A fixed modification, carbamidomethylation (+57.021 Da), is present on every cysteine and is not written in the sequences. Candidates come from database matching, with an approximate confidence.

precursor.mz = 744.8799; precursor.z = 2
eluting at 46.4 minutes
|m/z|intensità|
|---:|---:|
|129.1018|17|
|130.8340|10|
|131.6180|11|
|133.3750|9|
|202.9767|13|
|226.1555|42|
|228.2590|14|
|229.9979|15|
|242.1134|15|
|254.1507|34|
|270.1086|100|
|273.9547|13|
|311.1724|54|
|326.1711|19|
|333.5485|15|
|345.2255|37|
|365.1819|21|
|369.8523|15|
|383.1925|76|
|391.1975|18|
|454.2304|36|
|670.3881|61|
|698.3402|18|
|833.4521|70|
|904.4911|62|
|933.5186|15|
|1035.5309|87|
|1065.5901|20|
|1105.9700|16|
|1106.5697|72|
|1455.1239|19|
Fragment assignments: 345.2255 is y_3+ +LGR | 670.3881 is y_6+ +PLD | 833.4521 is y_7+ +Y | 904.4911 is y_8+ +A | 1035.5309 is y_9+ +M | 1106.5697 is y_10+ +A | 270.1086 is b_2+ +[Delta:H(2)C(2)]-EN | 383.1925 is b_3+ +L | 454.2304 is b_4+ +A | 365.1819 is b_3-H2O+ | 242.1134 is a_2+ | 326.1711 is internal-PLD
Likeliest peptide: [Delta:H(2)C(2)]-ENLAMAYPLDLGR (90%)
PTMs: an acetaldehyde adduct on the N-terminus | Calculated monoisotopic mass: 1487.7442 Da | Mass error: +0.7 ppm | Intensity explained: 64% | Bond coverage: 7 of 12 | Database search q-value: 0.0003 | Protein: Uncharacterized protein (Fjoh_0609, A5FMC3) | Observed mass: 1487.745 Da | Order not fixed by the main ion series: E1-N2, P8-D10, L11-R13

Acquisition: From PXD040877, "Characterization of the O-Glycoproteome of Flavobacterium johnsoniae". The sample originates from Flavobacterium johnsoniae UW101. Sample details: strain: UW101; extract: SDS-PAGE gel bands, trypsin digest. The peptides result from digestion with trypsin. Instrument used: Orbitrap Fusion Lumos.